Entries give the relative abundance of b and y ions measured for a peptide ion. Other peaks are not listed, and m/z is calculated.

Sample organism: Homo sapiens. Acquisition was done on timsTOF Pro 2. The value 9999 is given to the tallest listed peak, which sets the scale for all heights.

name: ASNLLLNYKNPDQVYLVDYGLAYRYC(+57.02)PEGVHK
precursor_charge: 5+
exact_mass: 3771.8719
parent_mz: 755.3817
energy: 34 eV
peak_mz: [273.119, 284.172, 383.240, 386.203, 499.287, 612.372, 654.811, 666.357, 672.351, 690.330, 726.414, 736.381, 746.872, 775.383, 785.915, 826.388, 856.914, 867.446, 889.478, 914.428, 963.962, 989.451, 1017.573, 1020.504, 1102.036, 1131.616, 1151.570, 1215.599, 1343.695]
I: [3930, 3176, 3835, 1226, 2138, 2861, 2829, 3459, 3615, 3615, 4968, 4685, 4150, 3835, 4118, 2013, 5722, 2138, 2013, 3144, 9999, 3711, 1949, 3459, 2798, 2201, 2358, 2829, 1636]
annotation: ["b3", "y2", "y3", "b4", "b5", "b6", "y10^2", "y6", "b12^2", "y11^2", "b7", "b13^2", "y12^2", "y13^2", "b14^2", "y7", "y14^2", "b15^2", "b8", "y15^2", "y16^2", "y8", "b9", "y17^2", "y18^2", "b10", "y19^2", "y20^2", "b12"]

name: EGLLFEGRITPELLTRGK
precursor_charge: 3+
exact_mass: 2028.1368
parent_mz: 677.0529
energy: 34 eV
peak_mz: [300.155, 413.239, 457.277, 461.283, 507.801, 558.806, 560.308, 574.367, 642.393, 670.904, 671.854, 687.451, 689.350, 728.396, 735.425, 808.960, 816.494, 865.502, 902.473, 913.512, 913.547, 922.044, 950.554, 1014.594, 1015.557, 1116.605]
I: [4470, 1855, 5151, 2500, 3371, 3332, 985, 4279, 5493, 9999, 4733, 2500, 1894, 3864, 8671, 5756, 3371, 5908, 1061, 3105, 5263, 3977, 3029, 3144, 795, 2424]
annotation: ["b3", "b4", "y8^2", "y4", "y9^2", "b10^2", "b5", "y5", "y11^2", "y12^2", "b12^2", "y6", "b6", "b13^2", "y13^2", "y14^2", "y7", "y15^2", "b8", "b16^2", "y8", "y16^2", "y17^2", "y9", "b9", "b10"]

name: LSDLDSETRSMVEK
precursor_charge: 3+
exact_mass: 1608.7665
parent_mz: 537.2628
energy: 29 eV
peak_mz: [276.155, 316.150, 375.224, 425.726, 429.234, 506.264, 533.763, 552.762, 591.277, 593.296, 631.293, 647.819, 705.332, 732.338, 748.849, 749.397, 850.445, 979.488, 1066.520, 1104.517, 1181.547, 1235.557, 1294.631]
I: [1349, 1072, 493, 1387, 585, 659, 2304, 647, 2365, 376, 456, 2378, 5742, 677, 9999, 86, 1257, 752, 493, 259, 912, 160, 339]
annotation: ["y2", "b3", "y3", "y7^2", "b4", "y4", "y9^2", "b10^2", "y10^2", "y5", "b6", "y11^2", "y12^2", "b13^2", "y13^2", "y6", "y7", "y8", "y9", "b10", "y10", "b11", "y11"]